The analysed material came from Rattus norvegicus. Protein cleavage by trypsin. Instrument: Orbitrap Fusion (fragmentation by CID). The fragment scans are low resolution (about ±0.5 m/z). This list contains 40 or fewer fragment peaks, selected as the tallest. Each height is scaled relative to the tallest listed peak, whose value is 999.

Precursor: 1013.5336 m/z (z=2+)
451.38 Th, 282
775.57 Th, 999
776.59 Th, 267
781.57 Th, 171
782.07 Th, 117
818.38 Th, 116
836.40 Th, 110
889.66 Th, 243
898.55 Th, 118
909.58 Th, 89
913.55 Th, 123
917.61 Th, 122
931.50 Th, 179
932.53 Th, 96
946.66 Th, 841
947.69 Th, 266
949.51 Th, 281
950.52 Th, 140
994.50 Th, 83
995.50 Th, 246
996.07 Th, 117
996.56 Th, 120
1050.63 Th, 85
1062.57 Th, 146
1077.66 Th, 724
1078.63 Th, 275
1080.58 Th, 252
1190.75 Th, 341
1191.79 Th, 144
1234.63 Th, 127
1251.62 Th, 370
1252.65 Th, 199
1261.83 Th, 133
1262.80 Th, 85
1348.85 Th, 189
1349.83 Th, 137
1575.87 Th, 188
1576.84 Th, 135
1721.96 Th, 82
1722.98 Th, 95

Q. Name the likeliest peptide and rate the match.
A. FGDLSSASAIMGNPQVK[iTRAQ8plex] (99%)

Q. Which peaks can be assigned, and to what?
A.
ion	m/z
y1	451.38
y4	775.57
y4 M+1	776.59
b9-H2O	818.38
b9	836.40
y5	889.66
b10-H2O	931.50
b10-H2O M+1	932.53
y6	946.66
y6 M+1	947.69
b10	949.51
b10 M+1	950.52
b11-H2O	1062.57
y7	1077.66
y7 M+1	1078.63
b11	1080.58
y8	1190.75
y8 M+1	1191.79
b13-NH3	1234.63
b13	1251.62
b13 M+1	1252.65
y9	1261.83
y9 M+1	1262.80
y10	1348.85
y10 M+1	1349.83
b16 or y13-H2O	1575.87

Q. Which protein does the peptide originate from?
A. Hemoglobin subunit beta-2 (P11517), residues 46 to 62.

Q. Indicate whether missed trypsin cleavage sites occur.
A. None.

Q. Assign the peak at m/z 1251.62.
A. mz=1251.62; ion=b13; description=the first 13 residues (FGDLSSASAIMGN), charge 1+

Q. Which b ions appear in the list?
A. b9, b10, b11 and b13.